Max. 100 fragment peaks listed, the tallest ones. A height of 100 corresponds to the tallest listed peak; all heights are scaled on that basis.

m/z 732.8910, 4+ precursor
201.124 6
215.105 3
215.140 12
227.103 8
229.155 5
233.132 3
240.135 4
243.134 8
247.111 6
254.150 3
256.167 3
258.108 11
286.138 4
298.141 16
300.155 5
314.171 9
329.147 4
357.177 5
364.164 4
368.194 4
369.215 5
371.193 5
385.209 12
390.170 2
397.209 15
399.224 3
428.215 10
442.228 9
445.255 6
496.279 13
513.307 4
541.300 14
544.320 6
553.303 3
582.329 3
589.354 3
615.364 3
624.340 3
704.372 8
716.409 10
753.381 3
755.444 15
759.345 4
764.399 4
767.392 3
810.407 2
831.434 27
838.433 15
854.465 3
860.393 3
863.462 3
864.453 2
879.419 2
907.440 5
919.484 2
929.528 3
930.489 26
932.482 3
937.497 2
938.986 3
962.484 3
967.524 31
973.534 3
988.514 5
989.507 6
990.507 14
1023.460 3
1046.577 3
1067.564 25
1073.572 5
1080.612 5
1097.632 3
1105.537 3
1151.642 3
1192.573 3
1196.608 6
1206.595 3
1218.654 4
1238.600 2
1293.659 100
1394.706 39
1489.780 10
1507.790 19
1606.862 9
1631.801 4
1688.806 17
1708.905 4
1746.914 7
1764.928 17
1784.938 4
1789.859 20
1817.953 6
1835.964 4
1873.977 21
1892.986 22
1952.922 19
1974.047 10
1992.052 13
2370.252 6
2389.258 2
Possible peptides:
  AIADAVPEAVVGAGTVLTPEHVDTAVAAGAR | 99%
Monoisotopic mass: 2927.5352 Da
Matched intensity: 59%
Taxon: Streptomyces rimosus
Observed mass: 2927.535 Da
Matched peaks:
mz,ion
201.12,int. TV
215.11,int. VD
215.14,int. LT
227.10,int. PE
256.17,b3
258.11,int. ADA
286.14,int. DAV
298.14,int. PEA
300.16,int. IAD
357.18,int. ADAV
364.16,int. PEH
371.19,b4
397.21,int. AVPE
399.22,int. EAVV
442.23,b5
445.26,y5
496.28,int. PEAVV
513.31,a6
541.30,b6
544.32,y6
553.30,int. PEAVVG
615.36,y7
716.41,y8
764.40,y24+++
767.39,b8
831.43,y9
838.43,b9
854.47,y17++
919.48,b10-H2O
937.50,b10
1067.56,y11
1196.61,y12
1293.66,y13
1394.71,y14
1489.78,y15-H2O
1507.79,y15
1606.86,y16
1746.91,y18-H2O
1764.93,y18
1817.95,y19-H2O
1835.96,y19
1892.99,y20
1974.05,y21-H2O
1992.05,y21
2370.25,y25-H2O

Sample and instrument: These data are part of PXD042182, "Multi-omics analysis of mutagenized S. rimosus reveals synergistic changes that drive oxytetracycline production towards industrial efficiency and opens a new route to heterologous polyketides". Sample source (organism): Streptomyces rimosus subsp. rimosus. Sample details: material: cells. The peptides come from proteins digested with trypsin. Analysis was carried out on Q Exactive HF. Processing: isotope clusters collapsed and converted to charge 1; other peaks left as measured.